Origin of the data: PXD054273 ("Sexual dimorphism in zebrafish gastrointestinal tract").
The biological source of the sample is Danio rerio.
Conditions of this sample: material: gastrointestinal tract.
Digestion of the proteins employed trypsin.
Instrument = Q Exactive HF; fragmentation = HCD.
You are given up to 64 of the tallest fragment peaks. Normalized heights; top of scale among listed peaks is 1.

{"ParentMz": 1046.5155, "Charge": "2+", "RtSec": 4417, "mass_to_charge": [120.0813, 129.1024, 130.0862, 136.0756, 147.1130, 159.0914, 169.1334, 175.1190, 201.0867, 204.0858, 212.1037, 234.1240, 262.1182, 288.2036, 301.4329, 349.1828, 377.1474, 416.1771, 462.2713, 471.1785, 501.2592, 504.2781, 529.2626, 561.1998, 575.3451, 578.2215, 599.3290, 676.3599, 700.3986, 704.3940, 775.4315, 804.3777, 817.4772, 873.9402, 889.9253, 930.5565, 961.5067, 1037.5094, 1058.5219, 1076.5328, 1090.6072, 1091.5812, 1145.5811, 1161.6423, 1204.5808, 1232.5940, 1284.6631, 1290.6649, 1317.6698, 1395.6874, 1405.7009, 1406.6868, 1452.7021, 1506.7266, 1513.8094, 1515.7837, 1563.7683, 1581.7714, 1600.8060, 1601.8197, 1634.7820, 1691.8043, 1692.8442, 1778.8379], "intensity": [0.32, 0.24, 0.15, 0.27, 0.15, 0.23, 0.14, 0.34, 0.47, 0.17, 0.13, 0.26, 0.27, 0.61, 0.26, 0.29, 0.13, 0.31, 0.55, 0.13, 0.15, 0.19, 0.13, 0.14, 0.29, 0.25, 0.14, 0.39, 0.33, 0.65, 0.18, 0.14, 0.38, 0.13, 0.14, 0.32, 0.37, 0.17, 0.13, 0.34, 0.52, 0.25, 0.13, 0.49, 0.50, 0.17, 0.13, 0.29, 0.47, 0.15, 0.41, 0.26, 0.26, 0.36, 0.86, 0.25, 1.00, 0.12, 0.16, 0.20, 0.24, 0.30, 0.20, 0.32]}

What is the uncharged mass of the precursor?
2091.016 Da [(m/z − 1.00728) × 2].

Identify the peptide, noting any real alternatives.
EAISGAGTDEAC(cam)LIEILSSR
Match confidence: 99%

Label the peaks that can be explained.
y1 at 175.12, y3 at 349.18, y4 at 462.27, y5 at 575.35, y6 at 704.39, y7 at 817.48, y8 at 930.56, y9 at 1090.61, y10 at 1161.64, y11 at 1290.66, y12 at 1405.70, y13 at 1506.73, y14 at 1563.77, y15 at 1634.78, y16 at 1691.80, y17 at 1778.84, y17^2 at 889.93, b2 at 201.09, b6 at 529.26, precursor-18^2 at 1037.51